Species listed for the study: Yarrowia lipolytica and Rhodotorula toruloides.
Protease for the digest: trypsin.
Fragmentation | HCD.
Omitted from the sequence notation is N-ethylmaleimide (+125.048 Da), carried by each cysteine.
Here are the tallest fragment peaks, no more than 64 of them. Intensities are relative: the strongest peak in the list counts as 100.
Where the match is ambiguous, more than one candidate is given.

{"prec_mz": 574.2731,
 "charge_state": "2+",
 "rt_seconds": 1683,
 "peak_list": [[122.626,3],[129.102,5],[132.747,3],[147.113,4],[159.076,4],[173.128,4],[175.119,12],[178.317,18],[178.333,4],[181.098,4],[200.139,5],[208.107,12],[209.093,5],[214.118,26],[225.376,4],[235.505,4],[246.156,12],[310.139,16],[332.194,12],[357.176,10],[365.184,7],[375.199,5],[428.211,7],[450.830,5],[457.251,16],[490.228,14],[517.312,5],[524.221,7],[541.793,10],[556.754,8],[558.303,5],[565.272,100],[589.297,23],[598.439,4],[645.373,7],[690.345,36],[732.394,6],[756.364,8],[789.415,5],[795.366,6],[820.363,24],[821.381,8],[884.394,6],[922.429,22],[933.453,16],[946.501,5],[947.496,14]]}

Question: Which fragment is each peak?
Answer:
y1 +R 175.119
y2 +A 246.156
y3 +E 375.199
y4 +D 490.228
y5 +V 589.297
y6 +T 690.345
y7 +M 821.381
y8 +T 922.429
b2-H2O 208.107
b2-NH3 209.093
b3-NH3 310.139
b8-H2O 884.394
precursor-H2O++ 565.272

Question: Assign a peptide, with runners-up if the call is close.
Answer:
* QPTMTVDEAR [very strong]

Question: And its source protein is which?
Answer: RHTO0S03e05028g1_1 (RHTO0S_03e05028g, A0A061AS22, Rhodotorula toruloides), residues 469 to 478 (shared; other genes: 2).